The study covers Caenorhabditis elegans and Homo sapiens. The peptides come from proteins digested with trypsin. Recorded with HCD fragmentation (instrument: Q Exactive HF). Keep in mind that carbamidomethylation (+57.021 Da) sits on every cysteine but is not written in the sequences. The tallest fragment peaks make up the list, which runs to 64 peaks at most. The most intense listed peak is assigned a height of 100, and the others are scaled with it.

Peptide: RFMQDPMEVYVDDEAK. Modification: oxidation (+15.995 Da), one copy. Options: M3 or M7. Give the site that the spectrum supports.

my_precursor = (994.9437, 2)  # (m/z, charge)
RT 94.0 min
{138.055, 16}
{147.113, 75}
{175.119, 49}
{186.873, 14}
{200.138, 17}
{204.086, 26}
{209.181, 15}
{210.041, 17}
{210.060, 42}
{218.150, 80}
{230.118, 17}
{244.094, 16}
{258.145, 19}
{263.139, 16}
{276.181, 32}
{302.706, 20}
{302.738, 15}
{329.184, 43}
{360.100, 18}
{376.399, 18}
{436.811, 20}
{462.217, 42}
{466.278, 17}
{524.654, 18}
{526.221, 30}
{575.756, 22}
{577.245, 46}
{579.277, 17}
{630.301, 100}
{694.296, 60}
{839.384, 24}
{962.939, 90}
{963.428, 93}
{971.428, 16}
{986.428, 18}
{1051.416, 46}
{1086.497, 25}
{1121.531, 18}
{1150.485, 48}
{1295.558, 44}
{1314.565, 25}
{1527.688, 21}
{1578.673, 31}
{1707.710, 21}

What is seen for b4 at 579.277 and b5 at 694.296 fits M3 and does not fit M7. The site turns out to be M3: RFM[Oxidation]QDPMEVYVDDEAK.

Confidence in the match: almost certain
Marked peaks: y1 at 147.11; y2 at 218.15; y4 at 462.22; y5 at 577.25; y7 at 839.38; y11 at 1295.56; b4 at 579.28; b5 at 694.30; b8 at 1051.42; b8++ at 526.22; b9 at 1150.49; b9++ at 575.76; b12 at 1527.69; y2-H2O at 200.14; y3-H2O at 329.18; b5-CH4SO at 630.30; b9-CH4SO at 1086.50; a2 at 276.18; prec-CH4SO++ at 962.94; prec-NH3++ at 986.43; QD internal at 244.09; VY internal at 263.14